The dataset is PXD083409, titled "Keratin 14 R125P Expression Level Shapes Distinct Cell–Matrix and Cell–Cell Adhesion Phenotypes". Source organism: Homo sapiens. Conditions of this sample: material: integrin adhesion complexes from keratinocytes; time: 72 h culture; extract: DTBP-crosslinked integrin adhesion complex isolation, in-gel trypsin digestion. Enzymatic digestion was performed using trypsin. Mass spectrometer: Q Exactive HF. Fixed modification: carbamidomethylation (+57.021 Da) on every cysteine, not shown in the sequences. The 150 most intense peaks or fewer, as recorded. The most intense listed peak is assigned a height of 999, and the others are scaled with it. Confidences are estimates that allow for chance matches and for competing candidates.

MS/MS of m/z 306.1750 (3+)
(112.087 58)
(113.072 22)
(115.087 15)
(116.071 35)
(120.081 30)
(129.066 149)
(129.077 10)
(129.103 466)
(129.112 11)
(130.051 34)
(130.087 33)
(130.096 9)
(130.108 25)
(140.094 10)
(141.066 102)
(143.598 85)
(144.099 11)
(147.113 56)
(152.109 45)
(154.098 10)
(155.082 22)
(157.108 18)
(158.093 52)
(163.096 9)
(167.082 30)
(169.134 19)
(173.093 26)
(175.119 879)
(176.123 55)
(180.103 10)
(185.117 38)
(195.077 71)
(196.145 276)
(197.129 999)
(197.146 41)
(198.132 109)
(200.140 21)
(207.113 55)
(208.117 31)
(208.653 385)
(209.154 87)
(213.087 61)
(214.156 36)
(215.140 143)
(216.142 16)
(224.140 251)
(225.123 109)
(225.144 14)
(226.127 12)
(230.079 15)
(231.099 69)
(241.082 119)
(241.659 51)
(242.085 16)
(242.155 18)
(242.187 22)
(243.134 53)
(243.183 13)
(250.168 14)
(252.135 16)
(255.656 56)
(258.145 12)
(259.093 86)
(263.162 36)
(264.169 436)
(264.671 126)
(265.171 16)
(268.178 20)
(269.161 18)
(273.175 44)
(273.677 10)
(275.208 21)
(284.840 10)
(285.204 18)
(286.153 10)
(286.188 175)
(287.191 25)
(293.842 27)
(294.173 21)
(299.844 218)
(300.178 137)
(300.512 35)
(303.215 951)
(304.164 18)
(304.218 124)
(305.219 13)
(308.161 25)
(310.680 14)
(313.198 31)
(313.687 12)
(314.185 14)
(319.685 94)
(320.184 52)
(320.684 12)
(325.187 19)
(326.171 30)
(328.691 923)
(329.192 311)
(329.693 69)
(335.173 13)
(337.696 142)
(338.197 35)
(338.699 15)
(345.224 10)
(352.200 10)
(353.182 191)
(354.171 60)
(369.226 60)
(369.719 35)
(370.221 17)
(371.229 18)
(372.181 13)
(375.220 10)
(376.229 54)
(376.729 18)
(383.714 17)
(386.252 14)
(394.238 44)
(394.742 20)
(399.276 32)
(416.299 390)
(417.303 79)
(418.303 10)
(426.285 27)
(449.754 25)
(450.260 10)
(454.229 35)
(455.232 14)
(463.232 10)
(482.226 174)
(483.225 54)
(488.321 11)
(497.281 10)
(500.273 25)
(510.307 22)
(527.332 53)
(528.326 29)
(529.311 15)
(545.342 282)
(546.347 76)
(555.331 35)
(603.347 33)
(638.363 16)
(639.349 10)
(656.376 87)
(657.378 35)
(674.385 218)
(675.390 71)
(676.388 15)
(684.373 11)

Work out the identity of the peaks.
175.12 = y1 +R; 303.22 = y2 +K; 152.11 = y2 2+; 416.30 = y3 +L; 208.65 = y3 2+; 545.34 = y4 +E; 273.18 = y4 2+; 674.39 = y5 +E; 337.70 = y5 2+; 394.24 = y6 2+ +L; 263.16 = y6 3+; 243.13 = b2 +EL; 372.18 = b3 +E; 157.11 = y1-H2O; 158.09 = y1-NH3; 285.20 = y2-H2O; 286.19 = y2-NH3; 143.60 = y2-NH3 2+; 399.28 = y3-NH3; 200.14 = y3-NH3 2+; 527.33 = y4-H2O; 264.17 = y4-H2O 2+; 656.38 = y5-H2O; 328.69 = y5-H2O 2+; 225.12 = b2-H2O; 215.14 = a2; 231.10 = internal EE-CO; 241.08 = internal EE-H2O; 242.19 = internal LK; 259.09 = internal EE; 371.23 = internal ELK; 500.27 = internal EELK; 112.09 = immonium R-NH3; 129.11 = immonium R; 144.10 = y2-NH3 2+ 13C; 176.12 = y1 13C; 209.15 = y3 2+ 13C; 216.14 = a2 13C; 226.13 = b2-H2O 13C; 242.09 = internal EE-H2O 13C; 264.67 = y4-H2O 2+ 13C; 265.17 = y4-H2O 2+ 13C2; 273.68 = y4 2+ 13C; 287.19 = y2-NH3 13C; 304.22 = y2 13C; 305.22 = y2 13C2; 329.19 = y5-H2O 2+ 13C; 329.69 = y5-H2O 2+ 13C2; 338.20 = y5 2+ 13C; 338.70 = y5 2+ 13C2; 394.74 = y6 2+ 13C; 417.30 = y3 13C; 418.30 = y3 13C2; 546.35 = y4 13C; 657.38 = y5-H2O 13C; 675.39 = y5 13C; 676.39 = y5 13C2

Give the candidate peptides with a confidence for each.
ELEELKR
Match confidence: 85%
Other contenders: EIEELKR, probability 15%
Leucine and isoleucine cannot be told apart here.